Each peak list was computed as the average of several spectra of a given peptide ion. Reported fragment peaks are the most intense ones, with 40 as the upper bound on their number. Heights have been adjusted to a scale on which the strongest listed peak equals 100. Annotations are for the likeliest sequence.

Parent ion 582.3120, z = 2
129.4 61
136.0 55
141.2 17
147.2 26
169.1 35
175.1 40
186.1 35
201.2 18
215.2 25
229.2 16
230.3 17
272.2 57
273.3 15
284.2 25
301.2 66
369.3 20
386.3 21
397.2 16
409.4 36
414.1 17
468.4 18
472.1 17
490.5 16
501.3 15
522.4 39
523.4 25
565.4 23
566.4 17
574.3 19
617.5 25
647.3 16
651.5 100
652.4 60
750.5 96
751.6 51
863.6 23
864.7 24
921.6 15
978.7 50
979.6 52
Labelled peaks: {"y(1)": 175.1, "y(2)": 272.2, "y(3)": 409.4, "y(4)": 522.4, "y(5)": 651.5, "y(6)": 750.5, "y(7)": 863.6, "y(8)": 978.7, "b(2)": 186.1, "b(3)": 301.2, "b(4)": 414.1, "b(2)-NH3": 169.1, "b(3)-NH3": 284.2, "b(4)-NH3": 397.2, "a(4)": 386.3, "y(6) 13C": 751.6}
Candidates, best first:
1. GQDLVEIHPR, 99%
Chemical formula: C50H82N16O16
Monoisotopic mass: 1162.6095 Da
Intensity explained: 54%
Bonds covered: 8 of 9
Order not shown by the fragments: G1-Q2

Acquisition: The sample is from Zea mays. The experiment used HCD for fragmentation. Fragments were measured at unit resolution, so match them within 0.5 m/z.